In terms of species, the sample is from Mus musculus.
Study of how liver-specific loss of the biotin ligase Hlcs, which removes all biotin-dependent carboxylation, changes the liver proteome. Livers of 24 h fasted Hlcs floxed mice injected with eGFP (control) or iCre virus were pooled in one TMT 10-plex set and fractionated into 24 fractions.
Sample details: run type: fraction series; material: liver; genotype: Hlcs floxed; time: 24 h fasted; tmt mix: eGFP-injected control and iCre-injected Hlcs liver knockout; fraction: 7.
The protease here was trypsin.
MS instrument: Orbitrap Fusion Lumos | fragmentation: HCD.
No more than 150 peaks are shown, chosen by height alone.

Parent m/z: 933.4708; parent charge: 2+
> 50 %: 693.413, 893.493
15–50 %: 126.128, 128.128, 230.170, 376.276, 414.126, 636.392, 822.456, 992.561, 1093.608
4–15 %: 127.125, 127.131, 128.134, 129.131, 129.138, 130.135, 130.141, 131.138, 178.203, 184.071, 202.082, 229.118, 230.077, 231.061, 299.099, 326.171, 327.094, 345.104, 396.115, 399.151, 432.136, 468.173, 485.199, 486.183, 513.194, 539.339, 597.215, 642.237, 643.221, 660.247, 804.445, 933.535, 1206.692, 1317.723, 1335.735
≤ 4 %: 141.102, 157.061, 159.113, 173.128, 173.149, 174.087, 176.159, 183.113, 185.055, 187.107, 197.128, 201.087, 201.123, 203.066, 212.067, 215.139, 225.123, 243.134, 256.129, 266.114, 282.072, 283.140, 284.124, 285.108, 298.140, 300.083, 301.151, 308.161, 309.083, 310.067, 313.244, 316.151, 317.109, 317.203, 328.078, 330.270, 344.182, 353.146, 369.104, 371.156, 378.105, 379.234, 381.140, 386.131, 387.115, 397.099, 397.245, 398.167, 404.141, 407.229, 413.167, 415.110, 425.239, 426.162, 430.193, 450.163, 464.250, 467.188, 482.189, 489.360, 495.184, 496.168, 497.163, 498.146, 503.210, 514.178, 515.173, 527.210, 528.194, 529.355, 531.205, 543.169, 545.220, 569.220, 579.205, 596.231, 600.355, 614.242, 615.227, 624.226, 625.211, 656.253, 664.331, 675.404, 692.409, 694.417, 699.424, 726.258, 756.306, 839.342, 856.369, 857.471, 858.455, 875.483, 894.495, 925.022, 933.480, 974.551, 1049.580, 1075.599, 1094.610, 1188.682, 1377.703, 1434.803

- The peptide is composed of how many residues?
  Its length is 15 residues.

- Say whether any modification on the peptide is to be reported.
  Yes; a TMT 6/10/11-plex tag on K15.

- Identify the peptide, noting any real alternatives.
  DDNSVELTVAEGPYK[TMT6plex]
ID confidence: very high, 99%

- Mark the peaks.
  [(693.413, "y4"), (893.493, "y6"), (636.392, "y3"), (414.126, "b4-H2O"), (822.456, "y5"), (1093.608, "y8"), (376.276, "y1"), (992.561, "y7"), (126.128, "tag reporter"), (230.170, "tag ion"), (128.128, "tag reporter"), (432.136, "b4"), (130.135, "tag reporter"), (513.194, "b5-H2O"), (1206.692, "y9"), (130.141, "tag reporter"), (1335.735, "y10"), (129.131, "tag reporter"), (804.445, "y5-H2O"), (129.138, "tag reporter"), (345.104, "b3"), (231.061, "b2"), (128.134, "tag reporter"), (127.125, "tag reporter"), (127.131, "tag reporter"), (131.138, "tag reporter"), (327.094, "b3-H2O"), (202.082, "int NS"), (184.071, "int NS-H2O"), (539.339, "y2"), (326.171, "int ELT-H2O"), (643.221, "b6-NH3"), (642.237, "b6-H2O"), (660.247, "b6"), (229.118, "int VE"), (230.077, "int DN"), (1317.723, "y10-H2O"), (531.205, "b5"), (317.109, "a3"), (215.139, "int LT"), (283.140, "int NSV-H2O"), (203.066, "a2"), (284.124, "int EGP"), (875.483, "y6-H2O"), (415.110, "b4-NH3"), (301.151, "int NSV"), (159.113, "int SV-CO"), (514.178, "b5-NH3"), (225.123, "int EL-H2O"), (503.210, "a5"), (1075.599, "y8-H2O"), (201.123, "int TV"), (344.182, "int ELT"), (1188.682, "y9-H2O"), (197.128, "int LT-H2O"), (404.141, "a4"), (316.151, "int SVE"), (856.369, "b8-H2O"), (298.140, "int SVE-H2O"), (974.551, "y7-H2O"), (756.306, "b7-NH3"), (694.417, "y4 M+1"), (243.134, "int EL"), (675.404, "y4-H2O"), (187.107, "int SV"), (1434.803, "y11"), (266.114, "int EGP-H2O"), (1094.610, "y8 M+1"), (430.193, "int NSVE"), (174.087, "int NS-CO"), (183.113, "int TV-H2O"), (201.087, "int AE"), (173.128, "int TV-CO"), (328.078, "b3-NH3"), (894.495, "y6 M+1")]

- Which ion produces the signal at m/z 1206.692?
  You are looking at y9 at m/z 1206.692, which corresponds to the last 9 residues (LTVAEGPYK), charge 1+.

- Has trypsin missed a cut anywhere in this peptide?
  None.

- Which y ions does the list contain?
  y1, y2, y3, y4, y5, y6, y7, y8, y9, y10 and y11.